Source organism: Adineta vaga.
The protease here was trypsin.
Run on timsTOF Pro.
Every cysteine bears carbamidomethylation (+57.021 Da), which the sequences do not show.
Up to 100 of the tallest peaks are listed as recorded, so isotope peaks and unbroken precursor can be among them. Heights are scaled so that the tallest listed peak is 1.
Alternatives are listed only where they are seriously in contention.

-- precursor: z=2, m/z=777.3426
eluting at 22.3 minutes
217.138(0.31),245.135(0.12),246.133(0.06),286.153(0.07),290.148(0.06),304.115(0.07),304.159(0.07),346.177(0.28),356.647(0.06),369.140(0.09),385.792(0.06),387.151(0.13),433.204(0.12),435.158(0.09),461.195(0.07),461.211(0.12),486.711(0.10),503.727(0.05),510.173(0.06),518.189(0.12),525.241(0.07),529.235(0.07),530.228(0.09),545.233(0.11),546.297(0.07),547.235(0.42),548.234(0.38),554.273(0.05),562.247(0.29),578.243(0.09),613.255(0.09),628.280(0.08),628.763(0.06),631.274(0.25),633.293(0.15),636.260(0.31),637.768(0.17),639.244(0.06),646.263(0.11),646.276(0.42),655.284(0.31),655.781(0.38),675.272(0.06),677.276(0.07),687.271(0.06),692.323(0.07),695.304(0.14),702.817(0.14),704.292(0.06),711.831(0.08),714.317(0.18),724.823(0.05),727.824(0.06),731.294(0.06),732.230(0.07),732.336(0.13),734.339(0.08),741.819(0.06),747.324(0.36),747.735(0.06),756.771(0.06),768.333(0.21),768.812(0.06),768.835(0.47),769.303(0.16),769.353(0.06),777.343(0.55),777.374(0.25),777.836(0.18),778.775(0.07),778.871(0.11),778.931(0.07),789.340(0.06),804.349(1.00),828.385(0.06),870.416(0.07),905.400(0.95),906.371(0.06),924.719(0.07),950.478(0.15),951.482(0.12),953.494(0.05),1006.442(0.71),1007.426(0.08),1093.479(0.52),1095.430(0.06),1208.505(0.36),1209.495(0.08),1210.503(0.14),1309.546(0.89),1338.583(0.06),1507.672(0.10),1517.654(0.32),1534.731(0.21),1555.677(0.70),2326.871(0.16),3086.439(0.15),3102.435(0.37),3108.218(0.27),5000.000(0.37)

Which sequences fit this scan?
1. MITDSTTGNAEEER (firm)

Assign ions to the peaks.
217.138 -> a2+, 245.135 -> b2+, 286.153 -> y2-H2O+, 304.115 -> internal-TDS, 304.159 -> y2+, 346.177 -> b3+, 433.204 -> y3+, 461.211 -> b4+, 503.727 -> y9++, 530.228 -> b5-H2O+, 547.235 -> y10++, 562.247 -> y4+, 631.274 -> b6-H2O+, 633.293 -> y5+, 646.276 -> y12-H2O++, 655.284 -> y12++, 655.781 -> y12++ isotope, 702.817 -> y13-H2O++, 711.831 -> y13++, 732.336 -> b7-H2O+, 747.324 -> y6+, 768.333 -> precursor-H2O++, 768.835 -> precursor-NH3++, 777.343 -> precursor++, 789.340 -> b8-H2O+, 804.349 -> y7+, 905.400 -> y8+, 1006.442 -> y9+, 1093.479 -> y10+, 1208.505 -> y11+, 1309.546 -> y12+

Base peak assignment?
m/z 804.349 is due to y7+, that is, the last 7 residues (GNAEEER), charge 1+.

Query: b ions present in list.
b2, b3 and b4.

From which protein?
DM2 domain-containing protein (BJG266_LOCUS6677, A0A813N839, Adineta steineri), residues 481 to 494; number of other genes with the same peptide: 2.